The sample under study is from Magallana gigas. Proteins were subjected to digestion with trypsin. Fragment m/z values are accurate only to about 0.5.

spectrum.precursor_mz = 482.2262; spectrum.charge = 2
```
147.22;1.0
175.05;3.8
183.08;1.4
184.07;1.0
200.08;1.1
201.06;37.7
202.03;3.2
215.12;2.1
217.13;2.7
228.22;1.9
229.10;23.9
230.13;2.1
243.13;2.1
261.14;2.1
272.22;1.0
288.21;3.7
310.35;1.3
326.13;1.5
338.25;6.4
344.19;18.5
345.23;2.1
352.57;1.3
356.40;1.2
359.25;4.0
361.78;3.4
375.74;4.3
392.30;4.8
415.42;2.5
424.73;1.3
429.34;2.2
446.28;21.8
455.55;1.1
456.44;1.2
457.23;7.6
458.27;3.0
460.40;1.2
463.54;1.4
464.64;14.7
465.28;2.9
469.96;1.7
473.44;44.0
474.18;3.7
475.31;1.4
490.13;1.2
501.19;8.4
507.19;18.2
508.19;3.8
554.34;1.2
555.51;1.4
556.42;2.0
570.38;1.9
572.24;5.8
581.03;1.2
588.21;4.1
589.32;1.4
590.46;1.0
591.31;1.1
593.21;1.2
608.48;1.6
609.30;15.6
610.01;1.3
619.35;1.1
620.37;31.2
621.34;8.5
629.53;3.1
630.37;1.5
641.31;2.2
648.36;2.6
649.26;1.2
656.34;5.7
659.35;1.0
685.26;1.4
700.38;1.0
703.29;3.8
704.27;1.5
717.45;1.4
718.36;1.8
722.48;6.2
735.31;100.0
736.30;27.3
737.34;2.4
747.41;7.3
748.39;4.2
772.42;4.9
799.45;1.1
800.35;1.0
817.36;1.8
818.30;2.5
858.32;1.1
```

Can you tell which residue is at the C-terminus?
Lysine, written K.

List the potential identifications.
DLDLDMNK
Estimated confidence: confident

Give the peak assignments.
  201.06 a2
  229.10 b2
  243.13 y2-H2O
  261.14 y2
  344.19 b3
  392.30 y3
  457.23 b4
  458.27 b4 isotope
  473.44 p-H2O++
  507.19 y4
  508.19 y4 isotope
  572.24 b5
  620.37 y5
  621.34 y5 isotope
  703.29 b6
  704.27 b6 isotope
  735.31 y6
  736.30 y6 isotope

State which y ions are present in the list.
y2, y3, y4, y5 and y6.

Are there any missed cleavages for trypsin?
The peptide contains none.

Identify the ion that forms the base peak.
At m/z 735.31 the ion is y6, which denotes the last 6 residues (DLDMNK), charge 1+.